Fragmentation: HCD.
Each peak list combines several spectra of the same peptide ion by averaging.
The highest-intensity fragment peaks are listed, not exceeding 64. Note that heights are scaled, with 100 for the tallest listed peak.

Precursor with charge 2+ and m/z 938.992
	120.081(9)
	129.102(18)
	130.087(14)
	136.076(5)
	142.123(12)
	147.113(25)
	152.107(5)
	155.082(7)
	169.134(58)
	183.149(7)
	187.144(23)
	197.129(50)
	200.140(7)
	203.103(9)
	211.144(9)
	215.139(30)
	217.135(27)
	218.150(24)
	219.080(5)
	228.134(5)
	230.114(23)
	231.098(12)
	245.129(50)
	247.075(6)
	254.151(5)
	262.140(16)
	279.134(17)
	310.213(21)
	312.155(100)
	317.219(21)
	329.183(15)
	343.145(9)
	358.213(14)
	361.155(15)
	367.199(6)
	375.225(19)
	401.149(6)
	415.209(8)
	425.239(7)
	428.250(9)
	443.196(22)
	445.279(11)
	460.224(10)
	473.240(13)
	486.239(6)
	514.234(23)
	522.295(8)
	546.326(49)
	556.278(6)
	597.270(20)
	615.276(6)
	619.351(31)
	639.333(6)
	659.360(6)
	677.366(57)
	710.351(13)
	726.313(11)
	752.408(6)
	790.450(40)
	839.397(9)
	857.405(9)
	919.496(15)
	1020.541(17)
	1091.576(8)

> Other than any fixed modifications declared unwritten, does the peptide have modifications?
Yes, this peptide carries oxidation on M7.

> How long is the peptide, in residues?
Length: 17 residues.

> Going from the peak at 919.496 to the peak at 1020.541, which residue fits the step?
The spacing comes out at 101.045. That corresponds to threonine (T), residue mass 101.048.

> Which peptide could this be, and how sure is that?
LTIPVDM(+15.99)ATELMTQVAK (0.99)

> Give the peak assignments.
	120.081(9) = unknown
	129.102(18) = y1-H2O
	130.087(14) = y1-NH3
	136.076(5) = unknown
	142.123(12) = unknown
	147.113(25) = y1
	152.107(5) = unknown
	155.082(7) = unknown
	169.134(58) = unknown
	183.149(7) = unknown
	187.144(23) = a2
	197.129(50) = b2-H2O
	200.140(7) = y2-H2O
	203.103(9) = unknown
	211.144(9) = unknown
	215.139(30) = b2
	217.135(27) = unknown
	218.150(24) = y2
	219.080(5) = unknown
	228.134(5) = unknown
	230.114(23) = unknown
	231.098(12) = unknown
	245.129(50) = unknown
	247.075(6) = unknown
	254.151(5) = unknown
	262.140(16) = unknown
	279.134(17) = unknown
	310.213(21) = b3-H2O
	312.155(100) = internal-PVD
	317.219(21) = y3
	329.183(15) = internal-TQV
	343.145(9) = internal-MTQ-H2O
	358.213(14) = unknown
	361.155(15) = internal-MTQ
	367.199(6) = unknown
	375.225(19) = unknown
	401.149(6) = unknown
	415.209(8) = unknown
	425.239(7) = internal-IPVD
	428.250(9) = y4-NH3
	443.196(22) = unknown
	445.279(11) = y4
	460.224(10) = internal-MTQV
	473.240(13) = unknown
	486.239(6) = unknown
	514.234(23) = unknown
	522.295(8) = unknown
	546.326(49) = y5
	556.278(6) = unknown
	597.270(20) = unknown
	615.276(6) = unknown
	619.351(31) = unknown
	639.333(6) = unknown
	659.360(6) = y6-H2O
	677.366(57) = y6
	710.351(13) = unknown
	726.313(11) = unknown
	752.408(6) = unknown
	790.450(40) = y7
	839.397(9) = unknown
	857.405(9) = unknown
	919.496(15) = y8
	1020.541(17) = y9
	1091.576(8) = y10